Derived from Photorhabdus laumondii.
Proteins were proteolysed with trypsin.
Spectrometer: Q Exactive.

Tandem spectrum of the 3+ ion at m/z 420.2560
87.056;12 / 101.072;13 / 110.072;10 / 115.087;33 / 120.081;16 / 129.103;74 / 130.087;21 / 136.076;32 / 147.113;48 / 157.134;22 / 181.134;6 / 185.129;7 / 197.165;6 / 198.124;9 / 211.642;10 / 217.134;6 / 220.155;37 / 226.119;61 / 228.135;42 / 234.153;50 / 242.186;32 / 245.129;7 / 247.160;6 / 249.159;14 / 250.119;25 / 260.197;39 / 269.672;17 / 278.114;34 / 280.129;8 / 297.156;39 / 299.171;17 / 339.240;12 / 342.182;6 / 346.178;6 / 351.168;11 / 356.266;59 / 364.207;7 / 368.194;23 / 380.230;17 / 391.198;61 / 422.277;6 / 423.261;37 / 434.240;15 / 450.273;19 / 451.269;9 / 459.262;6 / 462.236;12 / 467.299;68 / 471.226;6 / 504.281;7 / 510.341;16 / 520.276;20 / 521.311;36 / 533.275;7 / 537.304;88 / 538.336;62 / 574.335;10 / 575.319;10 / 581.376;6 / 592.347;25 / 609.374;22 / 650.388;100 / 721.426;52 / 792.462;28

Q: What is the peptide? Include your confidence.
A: {"KLPQAALNYIK": 0.99}

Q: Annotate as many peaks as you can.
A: N immonium at 87.056, Q immonium at 101.072, y1-H2O at 129.103, y1-NH3 at 130.087, Y immonium at 136.076, y1 at 147.113, int. AL-CO at 157.134, int. AL at 185.129, int. PQ-CO at 198.124, int. PQ at 226.119, int. LN at 228.135, b4++ at 234.153, b2 at 242.186, int. NY-CO at 250.119, y2 at 260.197, b5++ at 269.672, int. NY at 278.114, int. PQA at 297.156, int. ALN at 299.171, b3 at 339.240, int. PQAA at 368.194, int. LNY at 391.198, y3 at 423.261, b4-NH3 at 450.273, b4-NH3 13C at 451.269, int. ALNY at 462.236, b4 at 467.299, int. LNYI at 504.281, a5 at 510.341, y4-NH3 at 520.276, b5-NH3 at 521.311, y4 at 537.304, b5 at 538.336, a6 at 581.376, b6-NH3 at 592.347, b6 at 609.374, y5 at 650.388, y6 at 721.426, y7 at 792.462